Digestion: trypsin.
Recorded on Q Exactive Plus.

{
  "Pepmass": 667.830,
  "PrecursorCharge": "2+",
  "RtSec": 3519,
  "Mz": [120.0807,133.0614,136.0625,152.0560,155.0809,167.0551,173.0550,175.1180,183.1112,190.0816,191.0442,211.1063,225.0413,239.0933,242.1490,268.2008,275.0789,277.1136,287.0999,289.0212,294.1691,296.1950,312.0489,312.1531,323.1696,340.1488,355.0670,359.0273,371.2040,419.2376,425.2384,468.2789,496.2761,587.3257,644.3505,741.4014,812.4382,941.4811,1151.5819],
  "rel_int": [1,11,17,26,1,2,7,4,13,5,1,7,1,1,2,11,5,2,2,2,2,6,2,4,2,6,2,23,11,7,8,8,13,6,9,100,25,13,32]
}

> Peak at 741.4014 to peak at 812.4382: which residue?
The spacing of 71.0368 matches alanine (A), whose residue mass is 71.0371.

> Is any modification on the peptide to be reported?
Yes. What should be reported: phosphorylation on S2.

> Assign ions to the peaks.
* 175.12 = y_1
* 419.24 = y_3
* 587.33 = y_5
* 644.35 = y_6
* 741.40 = y_7
* 371.20 = y_7++
* 812.44 = y_8
* 941.48 = y_9
* 183.11 = b_2-H3PO4
* 296.20 = b_3-H3PO4
* 425.24 = b_4-H3PO4
* 496.28 = b_5-H3PO4
* 155.08 = internal PG
* 323.17 = internal APGP
* 120.08 = imm. F

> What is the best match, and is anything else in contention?
LS[Phospho]LEAPGPAPFR
Match probability: 99%

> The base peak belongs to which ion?
Assignment for m/z 741.4014: y_7, i.e. the last 7 residues (PGPAPFR), charge 1+.

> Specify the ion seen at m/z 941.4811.
m/z 941.4811 is due to y_9, that is, the last 9 residues (EAPGPAPFR), charge 1+.